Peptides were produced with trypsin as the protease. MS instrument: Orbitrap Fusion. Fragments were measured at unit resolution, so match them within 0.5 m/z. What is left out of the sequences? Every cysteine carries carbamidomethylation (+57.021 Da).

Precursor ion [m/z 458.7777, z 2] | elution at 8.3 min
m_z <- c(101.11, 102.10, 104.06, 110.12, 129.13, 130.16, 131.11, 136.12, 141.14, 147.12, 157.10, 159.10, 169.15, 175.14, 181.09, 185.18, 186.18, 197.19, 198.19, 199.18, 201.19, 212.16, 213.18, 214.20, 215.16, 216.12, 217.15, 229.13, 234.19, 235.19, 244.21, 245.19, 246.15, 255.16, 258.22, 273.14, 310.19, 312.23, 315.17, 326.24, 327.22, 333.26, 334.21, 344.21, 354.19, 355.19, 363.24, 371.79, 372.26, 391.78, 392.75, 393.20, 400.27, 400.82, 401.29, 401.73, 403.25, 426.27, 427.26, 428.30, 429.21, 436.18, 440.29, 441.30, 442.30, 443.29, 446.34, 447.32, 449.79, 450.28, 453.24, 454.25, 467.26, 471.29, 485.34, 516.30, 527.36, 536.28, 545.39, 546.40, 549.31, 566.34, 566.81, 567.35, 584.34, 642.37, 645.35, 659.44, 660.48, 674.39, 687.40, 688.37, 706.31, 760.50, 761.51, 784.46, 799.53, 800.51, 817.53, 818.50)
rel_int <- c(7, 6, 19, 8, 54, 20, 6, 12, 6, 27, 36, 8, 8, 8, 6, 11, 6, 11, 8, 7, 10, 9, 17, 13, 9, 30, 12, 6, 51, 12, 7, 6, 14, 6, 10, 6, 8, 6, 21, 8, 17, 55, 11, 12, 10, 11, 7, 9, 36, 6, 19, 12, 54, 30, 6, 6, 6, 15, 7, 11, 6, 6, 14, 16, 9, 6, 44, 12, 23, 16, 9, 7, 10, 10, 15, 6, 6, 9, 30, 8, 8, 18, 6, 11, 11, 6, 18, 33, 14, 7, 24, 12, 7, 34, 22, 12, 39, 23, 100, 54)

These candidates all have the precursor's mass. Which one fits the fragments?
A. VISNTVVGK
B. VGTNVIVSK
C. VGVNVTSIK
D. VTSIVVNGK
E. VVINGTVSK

Answer: B, VGTNVIVSK. Looking at matched b and y ions, we get 4 for A, 14 for B, 4 for C, 7 for D and 10 for E.

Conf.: 0.99
Explained peaks:
a2	129.13
y1	147.12
b2	157.10
y2	234.19
b3	258.22
y3	333.26
b4-H2O	354.19
b4-NH3	355.19
b4	372.26
y4-H2O	428.30
y4	446.34
y4 M+1	447.32
prec-H2O 2+	449.79
b5-H2O	453.24
b5	471.29
y5-H2O	527.36
y5	545.39
y5 M+1	546.40
b6-H2O	566.34
b6	584.34
y6-NH3	642.37
y6	659.44
y6 M+1	660.48
y7	760.50
y8	817.53
y8 M+1	818.50